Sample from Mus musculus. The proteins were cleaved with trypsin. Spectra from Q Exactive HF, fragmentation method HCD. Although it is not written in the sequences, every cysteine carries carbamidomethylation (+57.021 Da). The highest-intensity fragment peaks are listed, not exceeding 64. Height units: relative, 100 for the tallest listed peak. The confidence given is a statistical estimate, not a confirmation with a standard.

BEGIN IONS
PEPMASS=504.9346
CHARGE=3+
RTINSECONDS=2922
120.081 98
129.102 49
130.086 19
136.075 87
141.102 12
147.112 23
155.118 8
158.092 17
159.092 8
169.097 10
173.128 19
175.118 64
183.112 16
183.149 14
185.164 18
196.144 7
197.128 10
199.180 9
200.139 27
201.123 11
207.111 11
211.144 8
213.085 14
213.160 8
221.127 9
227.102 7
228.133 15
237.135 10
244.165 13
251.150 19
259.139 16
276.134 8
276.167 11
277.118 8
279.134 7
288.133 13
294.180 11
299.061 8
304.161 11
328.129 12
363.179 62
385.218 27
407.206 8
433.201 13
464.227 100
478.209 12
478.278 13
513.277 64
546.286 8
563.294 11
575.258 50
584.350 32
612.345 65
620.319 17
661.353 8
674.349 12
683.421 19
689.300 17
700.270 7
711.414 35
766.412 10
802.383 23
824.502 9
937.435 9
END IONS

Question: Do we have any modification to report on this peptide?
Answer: No, nothing to report.

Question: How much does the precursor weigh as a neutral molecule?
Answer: Subtract 1.00728 from the m/z and multiply the result by 3: 1511.782 Da.

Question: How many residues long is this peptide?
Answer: Residues: 13.

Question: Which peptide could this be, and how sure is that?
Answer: RLDQVVLNPDGMR 0.99

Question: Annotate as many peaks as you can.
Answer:
- 612.35: b5
- 513.28: b4
- 175.12: y1
- 363.18: y3
- 575.26: y5
- 711.41: b6
- 584.35: a5
- 385.22: b3
- 802.38: y7
- 683.42: a6
- 158.09: y1-NH3
- 689.30: y6
- 288.13: y5^2
- 478.21: y4
- 824.50: b7
Further peaks fit a co-eluting peptide: NLLHVTDTGVGMTR/3 at m/z 505.26, with b2 228.13, y2 276.17, y3 407.21, y4 464.23, b4 478.28, y5 563.29, y6 620.32, y9 937.44